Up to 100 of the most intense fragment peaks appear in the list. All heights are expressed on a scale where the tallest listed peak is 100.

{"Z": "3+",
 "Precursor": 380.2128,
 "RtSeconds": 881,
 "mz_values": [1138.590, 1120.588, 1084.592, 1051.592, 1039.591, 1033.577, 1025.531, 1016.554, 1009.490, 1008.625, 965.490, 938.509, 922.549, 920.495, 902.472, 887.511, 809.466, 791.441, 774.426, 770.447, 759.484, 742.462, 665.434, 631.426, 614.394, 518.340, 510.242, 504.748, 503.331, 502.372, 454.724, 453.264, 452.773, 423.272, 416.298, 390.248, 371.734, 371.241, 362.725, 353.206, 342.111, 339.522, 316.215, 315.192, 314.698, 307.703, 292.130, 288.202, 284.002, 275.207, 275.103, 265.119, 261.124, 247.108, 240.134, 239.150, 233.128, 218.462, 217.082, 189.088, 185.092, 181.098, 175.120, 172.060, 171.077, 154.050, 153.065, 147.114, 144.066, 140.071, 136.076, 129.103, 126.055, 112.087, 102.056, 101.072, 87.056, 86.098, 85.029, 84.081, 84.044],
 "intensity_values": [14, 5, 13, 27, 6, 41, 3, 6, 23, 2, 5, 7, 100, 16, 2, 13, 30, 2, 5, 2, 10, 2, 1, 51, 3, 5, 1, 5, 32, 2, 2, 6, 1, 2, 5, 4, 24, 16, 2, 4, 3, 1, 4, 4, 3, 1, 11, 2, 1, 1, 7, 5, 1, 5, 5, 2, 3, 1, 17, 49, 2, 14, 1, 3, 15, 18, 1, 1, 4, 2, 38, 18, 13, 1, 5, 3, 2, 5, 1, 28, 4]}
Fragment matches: immonium E-H2O = 84.044; immonium K-NH3 = 84.081; immonium L/I = 86.098; immonium Q = 101.072; immonium E = 102.056; immonium R-NH3 = 112.087; immonium Y = 136.076; a2 = 189.088; b2 = 217.082; y2 = 288.202; int YQ = 292.130; y5-NH3++ = 307.703; y5++ = 316.215; y6-H2O++ = 371.241; y6-NH3++ = 371.734; y3 = 416.298; y7-H2O++ = 452.773; y7-NH3++ = 453.264; y4 = 503.331; y5-NH3 = 614.394; y5 = 631.426; y6-NH3 = 742.462; y6 = 759.484; y7 = 922.549; y8-H2O = 1033.577; y8 = 1051.592
Best hit: SEYQKSKRI, secure, 99%
Formula: C49H83N15O16 | Calculated monoisotopic mass: 1137.6142 Da | Precursor mass error: +2.1 ppm | Explained intensity: 60% | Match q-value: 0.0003 | Protein match: 5-formyltetrahydrofolate cyclo-ligase (MTHFS, P49914) | Location: 44-52 | Measured neutral mass: 1137.617 Da | Order taken from the database: R8-I9

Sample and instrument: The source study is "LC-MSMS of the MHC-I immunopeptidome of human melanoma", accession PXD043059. Sampled organism(s): Homo sapiens. Sample conditions: extract: MHC class I immunoprecipitated peptides. The peptides went into the measurement without being digested by a protease. The data come from orbitrap.